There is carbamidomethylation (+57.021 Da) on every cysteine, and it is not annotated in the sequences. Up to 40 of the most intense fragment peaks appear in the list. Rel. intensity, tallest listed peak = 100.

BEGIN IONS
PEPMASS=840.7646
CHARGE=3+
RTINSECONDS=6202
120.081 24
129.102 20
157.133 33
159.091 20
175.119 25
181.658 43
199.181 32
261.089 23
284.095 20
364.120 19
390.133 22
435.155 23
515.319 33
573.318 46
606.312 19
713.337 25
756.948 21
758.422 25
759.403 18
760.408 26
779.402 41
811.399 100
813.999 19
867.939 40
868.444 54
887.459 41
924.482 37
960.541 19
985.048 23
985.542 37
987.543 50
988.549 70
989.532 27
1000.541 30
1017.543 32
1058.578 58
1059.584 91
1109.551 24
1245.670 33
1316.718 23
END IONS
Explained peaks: 887.459 -> y8 | 1000.541 -> y9 | 713.337 -> y12^2 | 811.399 -> y14^2 | 867.939 -> y15^2 | 924.482 -> y16^2 | 129.102 -> y1-H2O | 779.402 -> y14-CH4SO^2 | 157.133 -> a2 | 390.133 -> internal MEE | 868.444 -> y15^2 M+1
Likeliest peptide: AIMEEVLLPVM[Oxidation]YDIPSRDDVAK
Posterior probability: 0.90
Chemical formula: C111H182N26O36S2
Share of listed intensity explained: 32%
Backbone bonds with an ion: 6 of 21
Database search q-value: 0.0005
Protein: ATP-dependent Clp protease ATP-binding subunit ClpX (clpX, P9WPB9)
Measured neutral mass: 2519.272 Da

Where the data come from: The origin of the sample is Mycobacterium tuberculosis H37Rv. For digestion, trypsin was used. Mass spectrometer: Orbitrap Eclipse.